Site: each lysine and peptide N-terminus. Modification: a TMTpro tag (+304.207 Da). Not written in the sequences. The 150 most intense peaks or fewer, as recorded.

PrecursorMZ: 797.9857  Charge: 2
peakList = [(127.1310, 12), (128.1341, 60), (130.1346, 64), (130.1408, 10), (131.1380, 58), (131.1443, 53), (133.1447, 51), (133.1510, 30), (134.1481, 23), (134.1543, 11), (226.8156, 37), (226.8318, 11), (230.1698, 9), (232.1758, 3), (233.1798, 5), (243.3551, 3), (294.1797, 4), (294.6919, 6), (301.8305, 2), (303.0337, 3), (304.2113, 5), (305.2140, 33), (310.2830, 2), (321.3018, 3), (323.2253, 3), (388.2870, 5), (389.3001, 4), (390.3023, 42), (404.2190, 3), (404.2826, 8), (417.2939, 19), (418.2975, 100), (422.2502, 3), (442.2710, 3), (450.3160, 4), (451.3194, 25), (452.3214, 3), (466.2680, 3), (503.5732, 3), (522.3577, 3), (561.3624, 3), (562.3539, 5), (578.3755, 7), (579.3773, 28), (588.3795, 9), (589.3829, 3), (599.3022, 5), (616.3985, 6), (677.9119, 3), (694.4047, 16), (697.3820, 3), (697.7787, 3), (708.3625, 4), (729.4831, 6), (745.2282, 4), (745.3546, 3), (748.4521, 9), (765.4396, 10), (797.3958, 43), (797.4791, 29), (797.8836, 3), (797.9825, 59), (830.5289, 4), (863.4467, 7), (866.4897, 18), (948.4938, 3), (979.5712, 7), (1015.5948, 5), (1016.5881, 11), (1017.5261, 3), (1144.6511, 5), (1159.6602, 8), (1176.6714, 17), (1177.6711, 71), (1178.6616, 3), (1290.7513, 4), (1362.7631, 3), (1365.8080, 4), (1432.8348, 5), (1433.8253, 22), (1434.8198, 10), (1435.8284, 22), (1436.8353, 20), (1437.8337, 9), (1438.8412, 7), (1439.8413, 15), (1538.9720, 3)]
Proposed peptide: LPTLTADQK, 99%
Calculated monoisotopic mass: 1593.9587 Da; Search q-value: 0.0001
Fragment annotation: 127.1310 is reporter ion | 128.1341 is reporter ion | 130.1346 is reporter ion | 130.1408 is reporter ion | 131.1380 is reporter ion | 131.1443 is reporter ion | 133.1447 is reporter ion | 133.1510 is reporter ion | 134.1481 is reporter ion | 134.1543 is reporter ion | 305.2140 is intact tag | 390.3023 is a1 | 418.2975 is b1 | 451.3194 is y1 | 452.3214 is y1 isotope | 561.3624 is y2-H2O | 562.3539 is y2-NH3 | 579.3773 is y2 | 599.3022 is internal-PTLTAD | 616.3985 is b3 | 694.4047 is y3 | 729.4831 is b4 | 765.4396 is y4 | 797.9825 is precursor++ | 830.5289 is b5 | 866.4897 is y5 | 979.5712 is y6 | 1016.5881 is b7 | 1144.6511 is b8 | 1159.6602 is y8-H2O | 1177.6711 is y8

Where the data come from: Proteolysis was carried out with trypsin. The instrument was Orbitrap Fusion Lumos.